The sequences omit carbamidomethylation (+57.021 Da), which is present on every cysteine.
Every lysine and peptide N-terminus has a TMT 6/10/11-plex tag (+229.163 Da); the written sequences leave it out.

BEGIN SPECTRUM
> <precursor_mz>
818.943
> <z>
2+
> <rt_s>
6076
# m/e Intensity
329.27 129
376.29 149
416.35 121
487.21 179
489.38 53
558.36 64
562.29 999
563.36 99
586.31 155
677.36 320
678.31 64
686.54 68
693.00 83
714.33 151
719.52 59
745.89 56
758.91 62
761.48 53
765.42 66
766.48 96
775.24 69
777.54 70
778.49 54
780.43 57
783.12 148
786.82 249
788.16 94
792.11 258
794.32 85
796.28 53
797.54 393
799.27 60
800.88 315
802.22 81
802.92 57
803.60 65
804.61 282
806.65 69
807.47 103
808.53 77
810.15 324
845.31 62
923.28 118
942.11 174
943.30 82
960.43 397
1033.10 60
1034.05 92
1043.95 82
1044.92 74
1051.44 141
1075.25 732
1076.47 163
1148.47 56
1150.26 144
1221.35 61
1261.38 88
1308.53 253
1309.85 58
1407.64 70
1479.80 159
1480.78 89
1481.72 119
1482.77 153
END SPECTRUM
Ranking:
1. VSAVQMDDWK [0.99]
Mods: only the fixed ones | Matched intensity: 54% | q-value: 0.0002 | From protein: F-box/WD repeat-containing protein 8 (FBXW8, Q8N3Y1) | Organism: Homo sapiens | Neutral mass: 1635.871 Da | Residues whose order the peaks leave open: none
Assigned peaks: [(329.27, "b1"), (376.29, "y1"), (416.35, "b2"), (487.21, "b3"), (558.36, "a4"), (562.29, "y2"), (563.36, "y2 isotope"), (586.31, "b4"), (677.36, "y3"), (678.31, "y3 isotope"), (714.33, "b5"), (775.24, "y4-NH3"), (792.11, "y4"), (810.15, "parent-H2O++"), (845.31, "b6"), (923.28, "y5"), (960.43, "b7"), (1051.44, "y6"), (1075.25, "b8"), (1150.26, "y7"), (1221.35, "y8"), (1261.38, "b9"), (1308.53, "y9")]

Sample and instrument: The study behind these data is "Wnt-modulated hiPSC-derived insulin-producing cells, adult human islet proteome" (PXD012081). The biological material was derived from Homo sapiens. Recorded for this sample: run type: fraction series; material: hiPSC-derived pancreatic endocrine cells and adult pancreatic islets (mixed in TMT pool); extract: basic pH reversed-phase peptide fraction. Enzyme: trypsin. Acquisition details: instrument Orbitrap Fusion, fragmentation CID. The fragment scans are low resolution (about ±0.5 m/z).